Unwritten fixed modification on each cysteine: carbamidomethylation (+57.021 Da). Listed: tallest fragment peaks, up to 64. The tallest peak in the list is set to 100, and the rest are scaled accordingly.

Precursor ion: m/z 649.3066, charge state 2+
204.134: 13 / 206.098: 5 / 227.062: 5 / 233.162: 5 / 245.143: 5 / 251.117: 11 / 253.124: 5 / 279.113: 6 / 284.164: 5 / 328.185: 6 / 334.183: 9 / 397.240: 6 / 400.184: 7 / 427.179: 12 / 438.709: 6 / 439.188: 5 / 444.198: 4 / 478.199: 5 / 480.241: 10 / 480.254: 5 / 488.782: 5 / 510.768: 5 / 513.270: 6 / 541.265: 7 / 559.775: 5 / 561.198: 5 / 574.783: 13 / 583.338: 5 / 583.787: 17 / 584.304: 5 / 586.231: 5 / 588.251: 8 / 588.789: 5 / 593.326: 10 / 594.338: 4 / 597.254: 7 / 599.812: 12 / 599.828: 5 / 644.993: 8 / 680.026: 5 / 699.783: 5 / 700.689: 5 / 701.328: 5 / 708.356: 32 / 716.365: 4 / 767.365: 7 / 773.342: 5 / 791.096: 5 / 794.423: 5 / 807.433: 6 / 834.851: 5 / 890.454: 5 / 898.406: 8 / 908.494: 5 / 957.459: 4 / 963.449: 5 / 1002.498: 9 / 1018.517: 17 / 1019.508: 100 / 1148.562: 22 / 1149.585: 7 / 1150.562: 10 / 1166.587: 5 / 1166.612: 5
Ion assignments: y2+ +GK 204.134 | y9+ 890.454 | y10+ +E 1019.508 | y11+ +F 1166.587 | y11++ 583.787 | b2+ +MF 279.113 | y11-H2O+ 1148.562 | y11-H2O++ 574.783 | a2+ 251.117
Best match: MFEEKASSPSGK [90%]
Modified residues: none
Molecular formula: C55H88N14O20S
Precursor mass error: -2.6 ppm
Cleavages seen: 4 of 11
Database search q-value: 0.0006
From protein: Threonine--tRNA ligase 1, cytoplasmic (TARS1, P26639)
Residues: 1-12
Taxon: Homo sapiens
Residues whose order the peaks leave open: E4-S10, G11-K12

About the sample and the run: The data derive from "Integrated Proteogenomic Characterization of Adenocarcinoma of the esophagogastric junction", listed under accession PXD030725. The sample is from Homo sapiens. Sample conditions: material: esophagogastric junction tissue. Enzyme used for proteolysis: trypsin. Tandem mass spectra were obtained on autoflex.